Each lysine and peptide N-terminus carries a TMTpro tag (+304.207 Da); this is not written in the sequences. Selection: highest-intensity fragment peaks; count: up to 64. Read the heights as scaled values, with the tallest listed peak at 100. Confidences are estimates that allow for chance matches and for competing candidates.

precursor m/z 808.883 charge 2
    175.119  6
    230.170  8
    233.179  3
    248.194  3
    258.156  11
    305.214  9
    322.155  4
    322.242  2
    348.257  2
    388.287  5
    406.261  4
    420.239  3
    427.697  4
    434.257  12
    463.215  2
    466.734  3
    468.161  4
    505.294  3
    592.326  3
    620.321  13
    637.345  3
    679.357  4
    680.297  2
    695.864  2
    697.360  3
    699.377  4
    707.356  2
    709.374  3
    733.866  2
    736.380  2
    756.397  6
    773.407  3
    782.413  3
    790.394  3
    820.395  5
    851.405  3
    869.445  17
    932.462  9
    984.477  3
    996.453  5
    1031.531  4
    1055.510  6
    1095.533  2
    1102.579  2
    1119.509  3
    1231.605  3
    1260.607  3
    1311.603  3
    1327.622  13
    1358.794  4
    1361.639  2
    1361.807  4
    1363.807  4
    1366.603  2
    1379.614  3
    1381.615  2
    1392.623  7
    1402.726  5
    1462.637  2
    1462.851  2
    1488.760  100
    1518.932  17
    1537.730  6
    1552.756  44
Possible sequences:
* EADSM[Oxidation]AAVAEM[Oxidation]R	0.90
Modifications: oxidation on M5 and oxidation on M11
Elemental formula: C58[13C]7H110N16[15N]2O25S2
Calculated mass: 1615.7506 Da
Matched intensity: 24%
Source protein: Ecotropic viral integration site 5 like (Evi5l, H3BKQ3)
Peak assignments:
mz,ion
175.119,y1
258.156,y2-CH4SO
305.214,whole tag
322.155,y2
406.261,a1
434.257,b1
505.294,b2
592.326,a3
620.321,b3
679.357,a4
699.377,y7-CH4SO
707.356,b4
790.394,b5-CH4SO
932.462,b7-CH4SO
996.453,b7
1031.531,b8-CH4SO
1095.533,b8
1119.509,y11-CH4SO
1231.605,b10-CH4SO

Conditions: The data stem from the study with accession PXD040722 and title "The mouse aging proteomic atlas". Sample organism: Mus musculus. Proteomic atlas of aging across eight mouse tissues (aorta, brain, heart, kidney, liver, lung, gastrocnemius muscle, abdominal skin) from male mice aged 6, 15, 24 and 30 months, with 4 biological replicates per age. Whole-tissue lysates and, for five tissues, a low-soluble protein-enriched fraction were analysed with TMT16plex labelling, so each multiplexed run combines all ages. Enzyme used for proteolysis: trypsin. Instrument | Orbitrap Fusion Lumos.